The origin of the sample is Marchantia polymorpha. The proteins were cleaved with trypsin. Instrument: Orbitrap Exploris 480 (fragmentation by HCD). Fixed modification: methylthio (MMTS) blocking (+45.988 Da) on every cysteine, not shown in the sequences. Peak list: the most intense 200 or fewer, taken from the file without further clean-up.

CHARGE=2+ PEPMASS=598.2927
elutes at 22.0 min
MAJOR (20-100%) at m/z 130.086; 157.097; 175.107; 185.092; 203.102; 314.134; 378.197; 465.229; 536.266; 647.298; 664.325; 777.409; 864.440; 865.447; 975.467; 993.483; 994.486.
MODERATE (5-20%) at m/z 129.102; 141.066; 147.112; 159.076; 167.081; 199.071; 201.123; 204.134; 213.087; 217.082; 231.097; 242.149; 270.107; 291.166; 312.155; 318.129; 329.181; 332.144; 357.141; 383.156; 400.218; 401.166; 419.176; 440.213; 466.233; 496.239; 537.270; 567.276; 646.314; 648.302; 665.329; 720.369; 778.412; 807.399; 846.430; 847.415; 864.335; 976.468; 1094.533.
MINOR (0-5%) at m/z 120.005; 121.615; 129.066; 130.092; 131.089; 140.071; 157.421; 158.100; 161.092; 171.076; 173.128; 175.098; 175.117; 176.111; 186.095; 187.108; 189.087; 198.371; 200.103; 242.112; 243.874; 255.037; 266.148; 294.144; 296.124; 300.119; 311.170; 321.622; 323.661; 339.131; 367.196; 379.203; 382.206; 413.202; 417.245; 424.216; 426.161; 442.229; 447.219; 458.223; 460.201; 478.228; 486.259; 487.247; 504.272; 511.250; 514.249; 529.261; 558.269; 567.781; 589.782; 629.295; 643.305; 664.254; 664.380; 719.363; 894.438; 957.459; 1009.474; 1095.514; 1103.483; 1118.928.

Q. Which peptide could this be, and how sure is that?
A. TTESLQASSSGK
Confidence: high
Alternative assignments: none found

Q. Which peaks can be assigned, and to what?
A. {"147.112": "y1", "204.134": "y2", "291.166": "y3", "378.197": "y4", "465.229": "y5", "536.266": "y6", "664.325": "y7", "777.409": "y8", "864.440": "y9", "993.483": "y10", "1094.533": "y11", "203.102": "b2", "332.144": "b3", "419.176": "b4", "129.102": "y1-H2O", "130.086": "y1-NH3", "187.108": "y2-NH3", "447.219": "y5-H2O", "646.314": "y7-H2O", "647.298": "y7-NH3", "323.661": "y7-H2O^2", "846.430": "y9-H2O", "847.415": "y9-NH3", "975.467": "y10-H2O", "185.092": "b2-H2O", "314.134": "b3-H2O", "401.166": "b4-H2O", "514.249": "b5-H2O", "175.107": "a2", "589.782": "parent-NH3^2", "141.066": "int AS-H2O", "159.076": "int AS", "173.128": "int SL-CO", "189.087": "int ES-CO", "199.071": "int ES-H2O", "200.103": "int QA", "201.123": "int SL", "213.087": "int TE-H2O", "217.082": "int ES", "231.097": "int TE", "242.149": "int LQ", "300.119": "int TES-H2O", "311.170": "int SLQ-H2O", "318.129": "int TES", "329.181": "int SLQ", "400.218": "int SLQA", "458.223": "int ESLQ", "131.089": "y1-NH3+i", "176.111": "a2+i", "186.095": "b2-H2O+i", "379.203": "y4+i", "466.233": "y5+i", "537.270": "y6+i", "648.302": "y7-NH3+i", "665.329": "y7+i", "778.412": "y8+i", "865.447": "y9+i", "976.468": "y10-H2O+i", "994.486": "y10+i"}

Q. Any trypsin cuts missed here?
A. No, none.

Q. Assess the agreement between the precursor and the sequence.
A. Against the calculated m/z of 598.2937, the error is -1.6 ppm.